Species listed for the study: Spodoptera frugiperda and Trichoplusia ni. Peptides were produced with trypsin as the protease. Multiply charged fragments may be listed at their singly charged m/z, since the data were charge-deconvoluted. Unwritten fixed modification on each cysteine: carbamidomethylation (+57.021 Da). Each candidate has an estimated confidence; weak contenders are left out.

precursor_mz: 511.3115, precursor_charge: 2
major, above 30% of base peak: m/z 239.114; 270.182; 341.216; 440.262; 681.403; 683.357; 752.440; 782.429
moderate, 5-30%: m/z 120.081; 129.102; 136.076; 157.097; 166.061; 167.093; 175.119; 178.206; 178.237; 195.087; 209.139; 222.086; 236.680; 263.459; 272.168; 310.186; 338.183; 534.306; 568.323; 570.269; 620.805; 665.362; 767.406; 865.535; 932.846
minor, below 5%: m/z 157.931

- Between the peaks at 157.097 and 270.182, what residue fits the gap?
  The observed gap, 113.085, agrees with the residue mass of leucine or isoleucine (L/I), 113.084.

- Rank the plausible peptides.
  GVLALGPAAPR
Assignment confidence: 98%

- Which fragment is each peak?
  129.10 (a(2)) | 157.10 (b(2)) | 175.12 (y(1)) | 270.18 (b(3)) | 272.17 (y(2)) | 341.22 (b(4)) | 568.32 (y(6)) | 681.40 (y(7)) | 752.44 (y(8)) | 865.54 (y(9))

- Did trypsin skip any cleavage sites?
  Zero.